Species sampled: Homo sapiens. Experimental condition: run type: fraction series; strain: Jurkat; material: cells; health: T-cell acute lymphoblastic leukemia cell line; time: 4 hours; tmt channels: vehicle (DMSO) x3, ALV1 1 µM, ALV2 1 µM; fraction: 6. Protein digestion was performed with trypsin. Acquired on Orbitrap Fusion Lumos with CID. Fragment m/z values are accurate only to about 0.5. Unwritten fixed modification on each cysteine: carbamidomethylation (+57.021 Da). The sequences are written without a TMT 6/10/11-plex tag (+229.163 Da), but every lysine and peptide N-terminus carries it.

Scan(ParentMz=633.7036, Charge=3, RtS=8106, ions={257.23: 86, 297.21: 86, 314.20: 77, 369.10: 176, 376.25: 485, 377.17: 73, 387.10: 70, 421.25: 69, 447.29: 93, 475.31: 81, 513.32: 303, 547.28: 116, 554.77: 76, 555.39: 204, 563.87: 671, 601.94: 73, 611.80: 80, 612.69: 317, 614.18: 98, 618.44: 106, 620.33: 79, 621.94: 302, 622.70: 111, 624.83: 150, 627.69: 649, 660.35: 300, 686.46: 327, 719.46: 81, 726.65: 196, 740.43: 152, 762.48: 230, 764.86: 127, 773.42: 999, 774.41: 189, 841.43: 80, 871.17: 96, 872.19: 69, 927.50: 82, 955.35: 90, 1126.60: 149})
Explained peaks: 773.42 = b5, 563.87 = y8++, 627.69 = p-H2O+++, 376.25 = y1, 513.32 = y2, 660.35 = b4, 762.48 = b12++, 726.65 = y11++, 774.41 = b5 isotope, 740.43 = y4, 1126.60 = y8, 547.28 = b3, 257.23 = y2++, 927.50 = b7, 611.80 = y9-NH3++ or y9-H2O++, 841.43 = y5, 620.33 = y9++, 314.20 = y3++, 554.77 = y8-H2O++, 377.17 = y1 isotope, 421.25 = y5++
Proposed peptides:
  MSVIIPGMTLNHK, firm, 99%
Modifications: only the fixed ones | Formula: C79[13C]8H149N19[15N]2O21S2 | Calculated monoisotopic mass: 1898.0887 Da | Explained intensity: 66% | Bonds covered: 10 of 12 | Source protein: Tubby-related protein 3 (TULP3, O75386) | Location: 321-333 | Species: Homo sapiens